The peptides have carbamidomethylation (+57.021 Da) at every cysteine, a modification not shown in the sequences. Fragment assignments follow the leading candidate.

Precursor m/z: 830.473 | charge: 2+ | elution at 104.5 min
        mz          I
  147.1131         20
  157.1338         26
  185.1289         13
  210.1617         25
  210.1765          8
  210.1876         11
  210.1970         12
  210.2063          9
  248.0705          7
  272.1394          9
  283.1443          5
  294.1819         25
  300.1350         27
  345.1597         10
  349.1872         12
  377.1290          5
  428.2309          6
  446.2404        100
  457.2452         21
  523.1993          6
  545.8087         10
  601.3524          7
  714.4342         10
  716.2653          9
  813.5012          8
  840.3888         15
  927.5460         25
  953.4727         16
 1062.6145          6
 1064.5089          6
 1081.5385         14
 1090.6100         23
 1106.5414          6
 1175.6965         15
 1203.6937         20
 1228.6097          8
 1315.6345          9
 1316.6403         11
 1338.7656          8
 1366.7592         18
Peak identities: 147.1131: y1 +K, 294.1819: y2 +F, 457.2452: y3 +Y, 601.3524: b5, 714.4342: b6 +L, 813.5012: b7 +V, 927.5460: b8 +N, 1090.6100: b9 +Y, 545.8087: b9++, 1203.6937: b10 +I, 1366.7592: b11 +Y, 1062.6145: a9, 1175.6965: a10, 1338.7656: a11
Plausible peptides: {"RTLMVLVNYIYFK": "very high"}
Calculated mass: 1658.9218 Da
Explained intensity: 36%
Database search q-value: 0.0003
Residues the ladder does not order: R1-V5

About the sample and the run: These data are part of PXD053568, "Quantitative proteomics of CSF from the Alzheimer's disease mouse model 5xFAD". Biological source: Mus musculus. Recorded for this sample: material: cerebrospinal fluid. The proteins were cleaved with trypsin. Spectra from Q Exactive HF, fragmentation method HCD.